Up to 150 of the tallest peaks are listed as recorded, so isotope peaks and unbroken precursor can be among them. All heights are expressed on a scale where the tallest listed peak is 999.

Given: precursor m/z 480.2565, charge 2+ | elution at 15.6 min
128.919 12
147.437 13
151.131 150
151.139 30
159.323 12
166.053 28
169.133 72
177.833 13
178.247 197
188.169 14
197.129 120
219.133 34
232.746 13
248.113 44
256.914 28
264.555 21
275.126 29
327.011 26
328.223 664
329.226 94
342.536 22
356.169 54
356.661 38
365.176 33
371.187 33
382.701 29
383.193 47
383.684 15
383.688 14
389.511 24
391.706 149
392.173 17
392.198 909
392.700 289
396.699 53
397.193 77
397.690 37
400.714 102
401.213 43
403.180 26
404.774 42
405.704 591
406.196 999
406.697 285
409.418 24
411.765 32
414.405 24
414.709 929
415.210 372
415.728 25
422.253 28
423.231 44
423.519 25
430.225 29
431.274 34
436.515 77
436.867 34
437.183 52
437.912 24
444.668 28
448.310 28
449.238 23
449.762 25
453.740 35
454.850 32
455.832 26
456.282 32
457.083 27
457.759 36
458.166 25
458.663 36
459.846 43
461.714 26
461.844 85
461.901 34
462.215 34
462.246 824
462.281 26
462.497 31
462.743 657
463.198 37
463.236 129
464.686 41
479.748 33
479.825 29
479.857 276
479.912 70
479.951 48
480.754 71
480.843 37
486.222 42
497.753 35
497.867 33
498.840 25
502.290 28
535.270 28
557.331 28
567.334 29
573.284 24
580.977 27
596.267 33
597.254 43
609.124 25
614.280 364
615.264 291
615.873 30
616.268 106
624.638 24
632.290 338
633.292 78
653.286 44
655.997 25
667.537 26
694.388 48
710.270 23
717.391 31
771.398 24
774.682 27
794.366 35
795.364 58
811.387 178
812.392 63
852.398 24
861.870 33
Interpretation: QHHTQPVL (prob. 0.99)
Modified residues: none
Elemental formula: C42H66N14O12
Source protein: Golgin subfamily B member 1 (GOLGB1, Q14789)
Protein's organism: Homo sapiens
Precursor neutral mass: 958.498 Da
Residues the ladder does not order: Q1-H2
Annotation: b7-NH3++ (406.196), b7++ (414.709), y3 (328.223), b7-H2O++ (405.704), b7++ 13C (415.210), b5-H2O (614.280), b5 (632.290), b5-NH3 (615.264), b7-NH3++ 13C (406.697), b7-NH3 (811.387), PV internal (197.129), b5-NH3 13C (616.268), y3 13C (329.226), b5 13C (633.292), PV-CO internal (169.133), b7-NH3 13C (812.392), b6-H2O++ (356.169), y6 (694.388), b2-H2O (248.113), b4-H2O (486.222), b6-NH3++ (356.661), b6++ (365.176), y4 (456.282), HH internal (275.126), y5 (557.331), b3 (403.180)

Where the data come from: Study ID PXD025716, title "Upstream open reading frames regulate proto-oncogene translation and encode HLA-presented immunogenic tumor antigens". The sample under study is from Homo sapiens. Immunopeptidome study searching for HLA class I ligands derived from upstream open reading frames (uORFs) in malignant and benign tissues to find tumor-associated antigens. This deposit holds only benign CD34-enriched hematopoietic progenitor cells from five donors, each measured in 3 to 5 technical replicate injections. Recorded for this sample: material: CD34-enriched hematopoietic progenitor cells from mobilized blood; clinical group: benign (no hematological malignancy); extract: HLA class I peptides (W6/32 immunoaffinity); method: nano-LC-MS/MS, Orbitrap Fusion Lumos, CID, positive. No protease was used to prepare these peptides. The data were collected using CID fragmentation.